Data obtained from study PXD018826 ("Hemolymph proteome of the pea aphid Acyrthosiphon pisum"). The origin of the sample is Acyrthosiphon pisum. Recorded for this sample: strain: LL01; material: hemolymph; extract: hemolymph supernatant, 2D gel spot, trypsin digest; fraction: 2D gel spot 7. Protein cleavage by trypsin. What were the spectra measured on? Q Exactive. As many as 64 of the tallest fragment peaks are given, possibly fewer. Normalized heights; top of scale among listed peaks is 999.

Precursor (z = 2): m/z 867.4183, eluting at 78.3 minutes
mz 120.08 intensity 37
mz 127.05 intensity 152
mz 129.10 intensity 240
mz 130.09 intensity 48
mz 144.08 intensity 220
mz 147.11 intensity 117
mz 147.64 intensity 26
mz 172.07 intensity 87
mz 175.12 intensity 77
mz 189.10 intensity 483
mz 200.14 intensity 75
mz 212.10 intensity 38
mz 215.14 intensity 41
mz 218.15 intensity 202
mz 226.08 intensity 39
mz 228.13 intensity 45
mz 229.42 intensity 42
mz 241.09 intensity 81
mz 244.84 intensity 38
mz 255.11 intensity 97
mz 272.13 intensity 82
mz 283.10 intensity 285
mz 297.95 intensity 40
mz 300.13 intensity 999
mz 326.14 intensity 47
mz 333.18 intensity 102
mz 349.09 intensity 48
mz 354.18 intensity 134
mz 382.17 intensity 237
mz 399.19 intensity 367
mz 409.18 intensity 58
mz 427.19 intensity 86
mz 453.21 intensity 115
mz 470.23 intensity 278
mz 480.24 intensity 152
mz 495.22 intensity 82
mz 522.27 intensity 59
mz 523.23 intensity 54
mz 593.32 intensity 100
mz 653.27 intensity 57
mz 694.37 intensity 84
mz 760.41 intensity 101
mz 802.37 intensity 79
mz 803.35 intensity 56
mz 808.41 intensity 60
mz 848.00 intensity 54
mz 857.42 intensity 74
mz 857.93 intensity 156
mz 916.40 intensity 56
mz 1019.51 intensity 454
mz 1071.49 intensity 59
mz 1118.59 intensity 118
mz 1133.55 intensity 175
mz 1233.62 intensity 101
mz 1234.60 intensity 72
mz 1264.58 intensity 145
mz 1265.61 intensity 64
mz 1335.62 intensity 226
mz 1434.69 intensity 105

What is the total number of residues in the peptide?
Residues: 15.

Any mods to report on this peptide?
Yes, it carries carbamidomethylation on the N-terminus.

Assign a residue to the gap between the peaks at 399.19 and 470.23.
Spacing 71.04 -> alanine (A), residue mass 71.04.

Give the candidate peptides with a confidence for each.
[Carbamidomethyl]-NQVAMNPNNTIFDAK
ID confidence: 85%

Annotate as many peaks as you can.
300.13,b2
1019.51,y9
399.19,b3
283.10,b2-NH3
470.23,b4
129.10,y1-H2O
382.17,b3-NH3
1335.62,y12
144.08,a1
218.15,y2
1133.55,y10
480.24,y4
1264.58,y11
147.11,y1
453.21,b4-NH3
1434.69,y13
333.18,y3
593.32,y5
172.07,b1
427.19,PNNT internal
694.37,y6
272.13,a2
200.14,y2-H2O
808.41,y7
130.09,y1-NH3
326.14,NPN internal
228.13,QV internal
215.14,TI internal
120.08,F immonium

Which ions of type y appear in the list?
y1, y2, y3, y4, y5, y6, y7, y9, y10, y11, y12 and y13.

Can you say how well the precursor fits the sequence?
Since the calculated m/z is 867.4174, the error works out to +1.0 ppm.

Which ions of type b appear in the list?
b1, b2, b3 and b4.